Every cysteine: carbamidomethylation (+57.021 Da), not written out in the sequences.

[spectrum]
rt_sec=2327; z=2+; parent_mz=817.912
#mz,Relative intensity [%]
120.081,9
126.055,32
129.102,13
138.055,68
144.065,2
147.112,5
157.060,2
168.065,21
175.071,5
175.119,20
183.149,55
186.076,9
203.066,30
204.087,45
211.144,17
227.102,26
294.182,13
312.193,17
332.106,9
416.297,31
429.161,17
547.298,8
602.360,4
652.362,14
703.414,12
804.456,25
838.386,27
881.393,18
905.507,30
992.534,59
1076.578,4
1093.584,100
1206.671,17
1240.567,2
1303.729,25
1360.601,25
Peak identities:
- y1+, 175.119
- y3+, 416.297
- y5+, 602.360
- y6+, 703.414
- y7+, 804.456
- y8+, 905.507
- y9+, 992.534
- y10+, 1093.584
- y10++, 547.298
- y11+, 1206.671
- y12+, 1303.729
- y12++, 652.362
- b2+, 203.066
- b3+, 332.106
- b4+, 429.161
- a2+, 175.071
- internal PI-CO, 183.149
- internal PI, 211.144
- internal EP, 227.102
- internal PIT-H2O, 294.182
- internal PIT, 312.193
Ranked matches:
1) SDEPITSTTTADKLR: 99%
Mods: none
Backbone bonds with an ion: 11 of 14
Observed mass: 1633.809 Da
Residues whose order the peaks leave open: S1-D2, A11-D12, K13-L14

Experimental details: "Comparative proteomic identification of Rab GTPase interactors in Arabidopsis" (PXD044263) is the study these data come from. The biological material was derived from Arabidopsis thaliana. Liquid-grown seedling roots treated with NAA; DTSSP crosslinking, microsome solubilisation in CHAPS, anti-GFP magnetic bead co-IP; short SDS-PAGE, in-gel trypsin digestion; C18 nanoLC 60 min gradient, Q Exactive HF, top-12 HCD. The sample: strain: Col-0; material: roots; treatment: naphthyl acetic acid; dose: 5 µM; time: 3 days after treatment (17 days growth); medium: 0.3x Murashige and Skoog, 1% sucrose, liquid; extract: anti-GFP co-immunoprecipitation of crosslinked microsomes. The sample was digested using trypsin.